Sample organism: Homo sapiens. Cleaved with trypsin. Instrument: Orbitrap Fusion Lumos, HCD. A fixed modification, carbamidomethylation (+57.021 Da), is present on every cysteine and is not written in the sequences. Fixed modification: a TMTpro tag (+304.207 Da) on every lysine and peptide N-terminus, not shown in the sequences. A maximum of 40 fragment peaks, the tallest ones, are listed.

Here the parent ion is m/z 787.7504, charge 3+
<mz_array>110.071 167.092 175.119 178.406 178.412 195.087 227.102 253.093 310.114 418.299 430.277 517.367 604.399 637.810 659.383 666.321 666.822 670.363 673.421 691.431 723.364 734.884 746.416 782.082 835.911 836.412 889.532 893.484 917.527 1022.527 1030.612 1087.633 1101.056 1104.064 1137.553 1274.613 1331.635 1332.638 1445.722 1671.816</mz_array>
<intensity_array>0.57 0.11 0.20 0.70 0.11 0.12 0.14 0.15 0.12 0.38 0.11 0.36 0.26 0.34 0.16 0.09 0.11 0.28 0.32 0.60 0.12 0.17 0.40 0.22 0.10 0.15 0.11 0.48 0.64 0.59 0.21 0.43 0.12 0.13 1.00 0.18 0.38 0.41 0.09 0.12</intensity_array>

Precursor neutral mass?
By the relation M = (m/z − 1.00728) × 3, M is 2360.229 Da.

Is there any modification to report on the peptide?
Nope.

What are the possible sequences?
- LVSSPELGHDEFSTQALAR: near certain

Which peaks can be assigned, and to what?
110.071	immonium H
167.092	internal GH-CO
175.119	y1
195.087	internal GH
227.102	internal PE
253.093	internal HD
310.114	internal GHD
418.299	b1
430.277	y4
517.367	b2
604.399	b3
637.810	y11²⁺
659.383	y6
666.321	y12²⁺
666.822	y12²⁺ iso1
670.363	b10²⁺
673.421	b4-H2O
691.431	b4
734.884	b11²⁺
746.416	y7
782.082	precursor-NH3³⁺
835.911	y15²⁺
836.412	y15²⁺ iso1
889.532	a6
893.484	y8
917.527	b6
1022.527	y9
1030.612	b7
1087.633	b8
1137.553	y10
1274.613	y11
1331.635	y12
1332.638	y12 iso1

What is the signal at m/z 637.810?
What appears at m/z 637.810 is y11²⁺, namely the last 11 residues (HDEFSTQALAR), charge 2+.

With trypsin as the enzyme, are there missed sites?
Zero missed sites.

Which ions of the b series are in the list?
b1, b2, b3, b4, b6, b7, b8, b10 and b11.

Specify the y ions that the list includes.
y1, y4, y6, y7, y8, y9, y10, y11, y12 and y15.